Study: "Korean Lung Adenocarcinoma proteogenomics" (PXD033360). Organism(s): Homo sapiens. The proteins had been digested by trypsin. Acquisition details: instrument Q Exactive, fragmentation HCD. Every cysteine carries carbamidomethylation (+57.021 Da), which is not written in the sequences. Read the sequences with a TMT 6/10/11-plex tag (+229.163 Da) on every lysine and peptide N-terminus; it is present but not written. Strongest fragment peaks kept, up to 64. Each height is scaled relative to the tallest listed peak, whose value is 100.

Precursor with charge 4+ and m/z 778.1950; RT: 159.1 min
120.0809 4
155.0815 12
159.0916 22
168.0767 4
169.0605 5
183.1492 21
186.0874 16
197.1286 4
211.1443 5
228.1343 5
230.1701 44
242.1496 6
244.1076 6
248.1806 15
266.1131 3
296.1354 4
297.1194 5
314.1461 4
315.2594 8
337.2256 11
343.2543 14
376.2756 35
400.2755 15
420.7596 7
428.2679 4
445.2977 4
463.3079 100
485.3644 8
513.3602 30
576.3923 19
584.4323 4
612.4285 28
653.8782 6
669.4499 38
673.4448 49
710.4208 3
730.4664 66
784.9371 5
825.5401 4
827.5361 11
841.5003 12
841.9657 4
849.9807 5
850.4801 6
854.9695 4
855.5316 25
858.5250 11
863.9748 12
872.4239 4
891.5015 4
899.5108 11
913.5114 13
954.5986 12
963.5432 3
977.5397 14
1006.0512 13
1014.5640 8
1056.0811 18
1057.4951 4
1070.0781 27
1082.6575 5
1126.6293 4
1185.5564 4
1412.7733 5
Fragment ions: y1 +K = 376.2756, y2 +S = 463.3079, y3 +I = 576.3923, y4 +P = 673.4448, y4^2 = 337.2256, y5 +G = 730.4664, y6 +Q = 858.5250, y17^2 = 1014.5640, b1 +L = 343.2543, b2 +G = 400.2755, b3 +L = 513.3602, b4 +V = 612.4285, b5 +G = 669.4499, b6 +W = 855.5316, b7 +V = 954.5986, b8 +Q = 1082.6575, b11 +NTD = 1412.7733, b12^2 +R = 784.9371, b14^2 +GT = 863.9748, b15^2 +V = 913.5114, b16^2 +Q = 977.5397, b17^2 +G = 1006.0512, b18^2 +Q = 1070.0781, b19^2 +L = 1126.6293, y2-H2O = 445.2977, y6-NH3 = 841.5003, y6-H2O^2 = 420.7596, b14-H2O^2 = 854.9695, a1 = 315.2594, a3 = 485.3644, a4 = 584.4323, a6 = 827.5361, int(GP) = 155.0815, int(PI-CO) = 183.1492, int(QG) = 186.0874, int(PI) = 211.1443, int(VQ) = 228.1343, int(QL) = 242.1496, int(GW) = 244.1076, int(QGQ) = 314.1461, immonium W = 159.0916, cleaved tag = 230.1701
Candidate: LGLVGWVQNTDRGTVQGQLQGPISK
Match probability: 99%
Modifications: only the fixed ones
Chemical formula: C132[13C]8H231N37[15N]2O40
Mass error: +1.9 ppm
Matched intensity: 86%
Bonds covered: 21 of 24
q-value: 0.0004
From protein: Acylphosphatase-1 (ACYP1, P07311)
Precursor neutral mass: 3108.751 Da
Stretches of unproven order: N9-D11, G13-T14